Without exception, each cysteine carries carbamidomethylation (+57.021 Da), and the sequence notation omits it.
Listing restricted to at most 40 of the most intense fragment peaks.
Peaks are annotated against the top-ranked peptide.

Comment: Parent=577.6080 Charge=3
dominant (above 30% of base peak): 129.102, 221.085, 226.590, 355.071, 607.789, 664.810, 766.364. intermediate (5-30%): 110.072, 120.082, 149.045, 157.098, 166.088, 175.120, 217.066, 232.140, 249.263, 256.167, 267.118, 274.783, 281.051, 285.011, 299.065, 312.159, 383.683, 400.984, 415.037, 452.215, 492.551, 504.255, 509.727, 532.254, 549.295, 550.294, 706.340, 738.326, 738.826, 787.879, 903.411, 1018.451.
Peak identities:
| m/z | ion |
|---|---|
| 110.072 | immonium H |
| 129.102 | a2 |
| 157.098 | b2 |
| 175.120 | y1 |
| 232.140 | y2 |
| 256.167 | b3 |
| 312.159 | int(PVD) |
| 383.683 | y8(2+) |
| 452.215 | y9(2+) |
| 492.551 | y14(3+) |
| 509.727 | y10(2+) |
| 532.254 | y6 |
| 607.789 | y12(2+) |
| 664.810 | y13(2+) |
| 738.326 | y14(2+) |
| 738.826 | y14(2+)+i |
| 766.364 | y8 |
| 903.411 | y9 |
| 1018.451 | y10 |
Assignment: GVVM[Oxidation]NPVDHPHGGGEGR
Certainty: very high
Mods: oxidation on M4
Formula: C71H111N25O24S
Mass error: +3.9 ppm
Matched intensity: 49%
Bonds covered: 10 of 16
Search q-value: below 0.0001
Measured neutral mass: 1729.802 Da
Order not shown by the fragments: G1-V2, P6-V7, P10-H11, G12-E15

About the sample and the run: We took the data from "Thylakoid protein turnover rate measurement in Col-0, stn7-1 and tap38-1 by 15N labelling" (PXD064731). The sample under study is from Arabidopsis thaliana. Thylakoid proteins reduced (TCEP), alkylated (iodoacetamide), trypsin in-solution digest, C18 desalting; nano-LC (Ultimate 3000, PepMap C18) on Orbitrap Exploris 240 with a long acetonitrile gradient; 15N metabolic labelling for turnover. The sample: strain: Col-0; genotype: wild type; treatment: 15N metabolic labelling. Digested with trypsin. Fragmentation by HCD; spectra measured on Orbitrap Exploris 240.